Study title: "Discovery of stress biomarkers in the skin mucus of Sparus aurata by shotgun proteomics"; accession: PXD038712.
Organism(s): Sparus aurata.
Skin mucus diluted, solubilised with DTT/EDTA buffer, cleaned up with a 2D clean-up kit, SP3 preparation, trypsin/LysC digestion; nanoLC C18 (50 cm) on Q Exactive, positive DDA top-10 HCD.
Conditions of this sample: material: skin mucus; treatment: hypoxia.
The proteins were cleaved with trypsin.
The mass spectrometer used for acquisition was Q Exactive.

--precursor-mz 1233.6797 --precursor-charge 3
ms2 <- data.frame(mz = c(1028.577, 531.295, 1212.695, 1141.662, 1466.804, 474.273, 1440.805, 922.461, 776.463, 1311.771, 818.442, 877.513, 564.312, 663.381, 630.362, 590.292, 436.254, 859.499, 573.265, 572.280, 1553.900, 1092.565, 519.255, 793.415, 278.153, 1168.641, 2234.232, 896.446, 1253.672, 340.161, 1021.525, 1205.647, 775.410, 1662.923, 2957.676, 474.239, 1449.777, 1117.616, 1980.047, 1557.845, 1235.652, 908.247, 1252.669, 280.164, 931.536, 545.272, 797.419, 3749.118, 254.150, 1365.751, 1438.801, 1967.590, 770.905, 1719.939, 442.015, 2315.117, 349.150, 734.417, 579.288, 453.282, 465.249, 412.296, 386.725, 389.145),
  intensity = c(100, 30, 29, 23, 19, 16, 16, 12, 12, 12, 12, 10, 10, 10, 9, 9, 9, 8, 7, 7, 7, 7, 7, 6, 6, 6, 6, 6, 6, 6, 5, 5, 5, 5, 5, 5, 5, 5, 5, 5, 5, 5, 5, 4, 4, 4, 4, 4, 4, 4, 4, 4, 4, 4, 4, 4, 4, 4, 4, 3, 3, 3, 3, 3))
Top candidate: NSFGLAPAGPLQVLTPVGPNQSIEVALPLSTVGPVMK
Confidence: almost certain
Molecular formula: C168H276N42O49S; Mass error: +1.5 ppm; Explained intensity: 68%; Bond coverage: 20 of 36; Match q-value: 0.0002; Protein: AP complex subunit beta (AP1B1, A0A671V489); Residues: 825-861; Order not fixed by the main ion series: N1-F3, G4-L5, P7-V13, P16-V17, P19-S22, S30-T31, P34-V35, M36-K37
Identified fragments:
278.153,y2 +MK
474.273,y4 +PV
531.295,y5 +G
630.362,y6 +V
818.442,y8 +ST
931.536,y9 +L
1028.577,y10 +P
1141.662,y11 +L
1212.695,y12 +A
1311.771,y13 +V
1440.805,y14 +E
1553.900,y15 +I
349.150,b3 +NSF
519.255,b5 +GL
590.292,b6 +A
1252.669,b13
1365.751,b14 +L
1466.804,b15 +T
1662.923,b17 +PV
1719.939,b18 +G
389.145,b4-NH3
572.280,b6-H2O
573.265,b6-NH3
1235.652,b13-NH3
1449.777,b15-NH3
1438.801,a15
254.150,PVG internal
340.161,PNQ internal
436.254,PAGPL internal
564.312,PAGPLQ internal
1253.672,b13 iso1